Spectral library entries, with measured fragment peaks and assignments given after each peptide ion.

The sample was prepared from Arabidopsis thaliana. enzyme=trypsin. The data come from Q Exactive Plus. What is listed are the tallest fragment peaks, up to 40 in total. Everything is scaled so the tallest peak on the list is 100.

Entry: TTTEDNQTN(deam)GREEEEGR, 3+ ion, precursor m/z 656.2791
140.0711 11
141.0664 11
157.0974 36
175.1075 71 a2
185.0923 37 b2-H2O
203.1021 62 b2
231.0985 18 int. TE
231.2098 10
232.1409 29 y2
253.9878 40
286.1404 15 b3-H2O
316.4451 12
403.3421 12
481.2211 81 y8²⁺
538.7366 16 y9²⁺
589.2598 34 y10²⁺
710.3110 52 y12²⁺
767.7025 16
767.8250 89 y13²⁺
823.3397 17 y14-H2O²⁺
832.3459 56 y14²⁺
882.8699 100 y15²⁺
961.4385 31 y8
1264.5590 14
1812.0112 20
Confidence: very high

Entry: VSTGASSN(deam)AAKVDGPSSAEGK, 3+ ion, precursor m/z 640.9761
141.1021 18
147.1130 14 y1
159.0767 40 int. TG
159.1130 83 a2
169.0972 16 b2-H2O
186.1243 13 y2-H2O
187.0715 23 int. N(deam)A
187.1077 64 b2
204.1344 62 y2
212.1029 15 int. TGA-H2O
230.1135 17 int. TGA
270.1449 28 b3-H2O
299.1350 18
315.1661 16 y3-H2O
317.1445 19 int. STGA
333.1771 24 y3
361.1329 14 int. ASSN(deam)
395.1557 22
432.1710 13
537.7750 16 b12²⁺
608.8121 16 y13²⁺
666.3265 18 y14²⁺
675.3292 23 y7
709.8429 33 y15²⁺
732.3523 100 y8
753.3576 78 y16²⁺
788.8773 42 y17²⁺
817.3878 82 y18²⁺
847.3804 82 b10
867.9090 89 y19²⁺
884.9010 12
902.4185 26 y20-H2O²⁺
911.4272 77 y20²⁺
946.4466 77 y10
1074.5327 43
1075.5514 16
1077.5751 13
1090.5026 13
1145.5853 25 y12
1216.6147 14 y13
Confidence: very high

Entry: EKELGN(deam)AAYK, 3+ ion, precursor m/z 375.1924
84.0450 31 E-H2O immonium
84.0814 90 K-NH3 immonium
86.0970 100 L/I immonium
88.0399 26
102.0554 29 a1
104.0533 35
127.0503 13
129.1024 91 y1-H2O
130.0865 42 y1-NH3
136.0757 46 Y immonium
147.1129 87 y1
158.1003 12
159.0764 26 int. N(deam)A-CO
173.0558 16 int. GN(deam)
175.1191 11
187.0716 13 int. N(deam)A
203.1214 23
207.1127 17
218.6312 15
222.1232 11
227.6366 20
240.1343 40 b2-H2O
258.1090 17 int. N(deam)AA
284.1423 15 y5²⁺
292.1649 13 y2-H2O
297.1559 17
310.1763 73 y2
351.1662 37
369.1767 61 b3-H2O
381.2134 86 y3
387.1907 13 b3
439.2244 17
439.7172 23
452.2508 72 y4
482.2609 29 b4-H2O
539.2815 15 b5-H2O
567.2750 25 y5
624.3004 23 y6
654.3082 15 b6-H2O
767.3963 13
Confidence: very high

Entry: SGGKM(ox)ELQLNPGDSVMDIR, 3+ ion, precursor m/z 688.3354
157.1337 20
159.0915 11
169.1334 10
173.1284 13
175.1190 21 y1
197.1291 12
201.1234 22
228.1342 12 int. LN
243.1313 10
270.1079 13 int. PGD
288.2030 84 y2
301.1870 32
346.1768 12
424.2036 15 b8²⁺
495.2405 33 y9²⁺
534.2709 15 y4
552.2800 10
560.2806 18
606.2554 13 b6
633.3421 10 y5
635.2775 13
683.3179 19
692.2959 12
719.3414 22 b7
720.3695 33 y6
820.3608 25
822.4076 10
835.3981 21 y7
847.3982 30 b8
892.4204 32 y8
897.4521 12
933.4488 14
934.4029 22
960.4744 12 b9
984.4783 14
989.4724 100 y9
1062.4907 14
1074.5258 14 b10
1103.5142 15 y10
1175.5728 10
Confidence: very high